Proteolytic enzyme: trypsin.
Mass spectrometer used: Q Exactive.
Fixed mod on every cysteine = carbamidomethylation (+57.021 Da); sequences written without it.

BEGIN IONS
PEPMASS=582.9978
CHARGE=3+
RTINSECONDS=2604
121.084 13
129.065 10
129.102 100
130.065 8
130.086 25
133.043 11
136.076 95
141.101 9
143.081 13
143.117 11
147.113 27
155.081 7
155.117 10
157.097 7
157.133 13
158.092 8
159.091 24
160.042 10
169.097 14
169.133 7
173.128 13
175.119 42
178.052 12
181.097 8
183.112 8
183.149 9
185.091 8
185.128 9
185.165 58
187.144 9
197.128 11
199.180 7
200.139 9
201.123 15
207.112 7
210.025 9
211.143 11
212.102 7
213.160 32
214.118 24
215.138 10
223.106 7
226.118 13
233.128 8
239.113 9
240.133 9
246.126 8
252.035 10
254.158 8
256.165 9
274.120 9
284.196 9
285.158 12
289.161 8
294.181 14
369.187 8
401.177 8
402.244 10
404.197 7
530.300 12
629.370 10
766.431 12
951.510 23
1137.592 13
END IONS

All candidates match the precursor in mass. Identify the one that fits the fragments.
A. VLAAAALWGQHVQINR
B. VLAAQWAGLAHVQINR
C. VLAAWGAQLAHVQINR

VLAAAALWGQHVQINR, choice A.

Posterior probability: 0.99
Fragment ions: [(185.17, "a2"), (175.12, "y1"), (213.16, "b2"), (159.09, "immonium W"), (214.12, "AAA internal"), (951.51, "y8"), (1137.59, "y9"), (766.43, "y6"), (530.30, "y4"), (402.24, "y3"), (629.37, "y5"), (284.20, "b3"), (256.17, "LAA internal"), (158.09, "y1-NH3"), (289.16, "y2")]